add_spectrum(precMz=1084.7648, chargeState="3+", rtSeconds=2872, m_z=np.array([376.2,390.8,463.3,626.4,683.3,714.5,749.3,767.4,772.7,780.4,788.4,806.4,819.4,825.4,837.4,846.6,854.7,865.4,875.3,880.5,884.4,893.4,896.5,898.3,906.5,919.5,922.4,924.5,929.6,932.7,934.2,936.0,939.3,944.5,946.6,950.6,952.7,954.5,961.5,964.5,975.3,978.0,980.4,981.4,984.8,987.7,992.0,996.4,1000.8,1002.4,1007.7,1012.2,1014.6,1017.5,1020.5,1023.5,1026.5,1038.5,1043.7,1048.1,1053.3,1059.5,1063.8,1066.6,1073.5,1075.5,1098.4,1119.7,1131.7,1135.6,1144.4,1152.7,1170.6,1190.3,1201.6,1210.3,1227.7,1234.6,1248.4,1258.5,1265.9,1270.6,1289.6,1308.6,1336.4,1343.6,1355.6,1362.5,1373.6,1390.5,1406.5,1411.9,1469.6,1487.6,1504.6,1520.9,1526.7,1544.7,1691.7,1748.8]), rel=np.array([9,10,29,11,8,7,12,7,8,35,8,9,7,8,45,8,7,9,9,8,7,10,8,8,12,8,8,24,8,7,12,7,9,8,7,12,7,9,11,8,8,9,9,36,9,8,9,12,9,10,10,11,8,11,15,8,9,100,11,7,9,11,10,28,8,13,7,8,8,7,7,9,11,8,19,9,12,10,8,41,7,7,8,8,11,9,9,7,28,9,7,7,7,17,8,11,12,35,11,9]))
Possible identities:
- SGGGGGSSGYGSSGDGYNGFGNDGYGGSGPGYSGGSR (0.99)
PTMs: none
Elemental formula: C132H182N42O56
Calculated mass: 3251.2685 Da
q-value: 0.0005
Source protein: Heterogeneous nuclear ribonucleoprotein A1 isoform X1 (HNRNPA1, A0A6J0SUQ6)
Species: Pogona vitticeps
Neutral mass: 3251.273 Da
Interpreted peaks: 376.2 (y4), 390.8 (y8^2), 463.3 (y5), 626.4 (y6), 683.3 (y7), 749.3 (b10-H2O), 767.4 (b10), 780.4 (y8), 806.4 (b11-H2O), 819.4 (y9-H2O), 837.4 (y9), 846.6 (y18^2), 893.4 (b12-H2O), 906.5 (y10-H2O), 924.5 (y10), 964.5 (y11-NH3), 980.4 (b13-H2O), 981.4 (y11), 1017.5 (b24-H2O^2), 1020.5 (y12-H2O), 1026.5 (b24^2), 1038.5 (y12), 1170.6 (b15), 1201.6 (y13), 1234.6 (y27-H2O^2), 1258.5 (y14), 1355.6 (y15-H2O), 1362.5 (a17), 1373.6 (y15), 1390.5 (b17), 1487.6 (y16), 1504.6 (b18), 1544.7 (y17), 1691.7 (y18), 1748.8 (y19)

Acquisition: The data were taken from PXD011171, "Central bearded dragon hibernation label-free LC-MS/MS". In terms of species, the sample is from Pogona vitticeps. Enzymatic digestion was performed using trypsin. Which instrument? Orbitrap Fusion Lumos. Fragments were measured at unit resolution, so match them within 0.5 m/z.